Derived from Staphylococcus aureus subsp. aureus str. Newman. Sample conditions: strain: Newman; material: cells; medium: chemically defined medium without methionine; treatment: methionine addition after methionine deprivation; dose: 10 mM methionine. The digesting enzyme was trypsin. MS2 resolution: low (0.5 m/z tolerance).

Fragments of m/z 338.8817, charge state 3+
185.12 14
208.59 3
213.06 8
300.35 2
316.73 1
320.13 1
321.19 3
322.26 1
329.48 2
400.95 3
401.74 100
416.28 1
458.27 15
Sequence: VIGITDLRK, 0.99
Formula: C45H83N13O13; Monoisotopic mass: 1013.6233 Da; Intensity explained: 91%; Taxon: Staphylococcus aureus; Stretches of unproven order: G3-D6, L7-K9
Ions assigned: 208.59 y3++ | 401.74 y7++ | 458.27 y8++ | 213.06 b2+ | 185.12 a2+